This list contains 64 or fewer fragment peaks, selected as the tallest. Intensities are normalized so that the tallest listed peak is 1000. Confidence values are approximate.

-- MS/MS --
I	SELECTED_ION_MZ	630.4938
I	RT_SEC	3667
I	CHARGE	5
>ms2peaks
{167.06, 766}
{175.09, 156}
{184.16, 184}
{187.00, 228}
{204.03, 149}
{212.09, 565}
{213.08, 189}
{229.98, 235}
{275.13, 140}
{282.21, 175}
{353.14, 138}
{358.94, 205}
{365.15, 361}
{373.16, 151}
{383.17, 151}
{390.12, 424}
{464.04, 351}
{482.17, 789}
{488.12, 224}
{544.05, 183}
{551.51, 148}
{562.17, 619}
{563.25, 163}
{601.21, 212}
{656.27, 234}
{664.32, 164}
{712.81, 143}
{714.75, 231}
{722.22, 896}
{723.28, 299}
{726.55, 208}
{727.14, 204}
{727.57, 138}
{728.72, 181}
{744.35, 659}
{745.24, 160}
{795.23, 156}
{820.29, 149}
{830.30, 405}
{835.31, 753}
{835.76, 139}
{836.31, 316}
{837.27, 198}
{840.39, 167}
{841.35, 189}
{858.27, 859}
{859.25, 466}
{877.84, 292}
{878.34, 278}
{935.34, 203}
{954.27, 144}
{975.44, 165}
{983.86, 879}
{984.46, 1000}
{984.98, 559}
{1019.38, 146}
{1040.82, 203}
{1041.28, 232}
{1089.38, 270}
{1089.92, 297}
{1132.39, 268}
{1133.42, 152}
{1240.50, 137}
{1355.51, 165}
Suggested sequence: (+57.02)-HSTVFDNLPNPDDRKDYELLC(+57.02)GDNTR
Estimated probability: 0.70
Alternative assignments: H(+57.02)STVFDNLPNPDDRKDYELLC(+57.02)GDNTR, probability 0.15
Too few site-determining ions to place the modification firmly.
Neutral mass: 3147.433 Da
Matched peaks (best match):
ion	m/z
a1	167.06
y1	175.09
b3-H2O	365.15
y3-NH3 or b6^2+	373.16
b3	383.17
y3	390.12
b4	482.17
y4-NH3	488.12
y5	562.17
y5 iso1	563.25
a5	601.21
y16^3+	656.27
y6	722.22
y6 iso1	723.28
b6	744.35
b6 iso1	745.24
y13^2+	820.29
a7	830.30
y7	835.31
b7	858.27
b7 iso1	859.25
y14^2+	877.84
y15^2+	935.34
y16^2+	983.86
y17^2+	1041.28
y18^2+	1089.92
y10	1240.50
y11	1355.51

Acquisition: enzyme=trypsin. MS2 fragmentation method: HCD. Fragment masses are of low resolution, good to about 0.5 m/z.